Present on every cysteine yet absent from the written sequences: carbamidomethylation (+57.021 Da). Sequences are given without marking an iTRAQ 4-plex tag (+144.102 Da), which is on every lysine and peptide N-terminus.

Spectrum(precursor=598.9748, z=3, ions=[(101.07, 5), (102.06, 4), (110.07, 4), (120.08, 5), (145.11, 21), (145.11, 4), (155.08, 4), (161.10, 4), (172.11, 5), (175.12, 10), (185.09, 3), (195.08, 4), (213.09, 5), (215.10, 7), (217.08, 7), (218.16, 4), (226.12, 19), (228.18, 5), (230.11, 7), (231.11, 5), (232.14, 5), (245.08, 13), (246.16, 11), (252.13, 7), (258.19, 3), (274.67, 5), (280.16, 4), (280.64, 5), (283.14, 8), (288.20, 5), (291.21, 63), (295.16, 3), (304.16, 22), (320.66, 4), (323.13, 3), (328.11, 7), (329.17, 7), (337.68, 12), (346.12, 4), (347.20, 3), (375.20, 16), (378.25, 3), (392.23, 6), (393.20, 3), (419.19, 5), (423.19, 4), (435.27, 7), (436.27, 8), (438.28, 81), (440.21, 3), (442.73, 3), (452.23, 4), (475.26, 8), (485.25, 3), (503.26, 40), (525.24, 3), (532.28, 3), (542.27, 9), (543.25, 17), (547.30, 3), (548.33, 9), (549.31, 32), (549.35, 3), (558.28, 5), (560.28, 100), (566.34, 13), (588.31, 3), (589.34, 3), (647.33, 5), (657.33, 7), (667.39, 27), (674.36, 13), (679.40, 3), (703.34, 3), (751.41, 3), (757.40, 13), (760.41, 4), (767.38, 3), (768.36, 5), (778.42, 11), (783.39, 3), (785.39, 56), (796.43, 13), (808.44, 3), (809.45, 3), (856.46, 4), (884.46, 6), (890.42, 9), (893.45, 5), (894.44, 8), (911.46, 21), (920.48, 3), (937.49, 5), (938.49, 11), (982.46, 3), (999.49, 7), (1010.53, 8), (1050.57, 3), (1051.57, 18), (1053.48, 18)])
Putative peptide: TEQGPQVDETQFK 0.99
Mods: only the fixed ones; Chemical formula: C72[13C]6H123N19[15N]2O27; Monoisotopic mass: 1793.9039 Da; Precursor mass error: -0.8 ppm; Cleavages seen: 12 of 12; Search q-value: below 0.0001; Source protein: Aldehyde dehydrogenase, mitochondrial (Aldh2, P47738); Measured neutral mass: 1793.903 Da; Residues whose order the peaks leave open: none
Peak annotations: 291.21 = y1, 438.28 = y2, 566.34 = y3, 667.39 = y4, 796.43 = y5, 911.46 = y6, 1010.53 = y7, 246.16 = b1, 375.20 = b2, 503.26 = b3, 560.28 = b4, 657.33 = b5, 785.39 = b6, 884.46 = b7, 999.49 = b8, 548.33 = y3-H2O, 549.31 = y3-NH3, 778.42 = y5-H2O, 893.45 = y6-H2O, 894.44 = y6-NH3, 485.25 = b3-H2O, 542.27 = b4-H2O, 543.25 = b4-NH3, 767.38 = b6-H2O, 768.36 = b6-NH3, 982.46 = b8-NH3, 218.16 = a1, 347.20 = a2, 475.26 = a3, 532.28 = a4, 757.40 = a6, 856.46 = a7, 155.08 = internal GP, 215.10 = internal VD, 217.08 = internal DE-CO, 226.12 = internal PQ, 230.11 = internal TQ, 245.08 = internal DE, 283.14 = internal QGP, 328.11 = internal DET-H2O, 346.12 = internal DET, 440.21 = internal PQVD, 101.07 = imm(Q), 102.06 = imm(E), 120.08 = imm(F), 145.11 = intact tag

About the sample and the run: This one is from Mus musculus. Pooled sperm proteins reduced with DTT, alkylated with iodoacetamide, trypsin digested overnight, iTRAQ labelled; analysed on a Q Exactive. Experimental condition: material: sperm; itraq mix: Cmtm4 knockout and wild type. The protein sample was treated with trypsin for digestion. Instrument used: Q Exactive.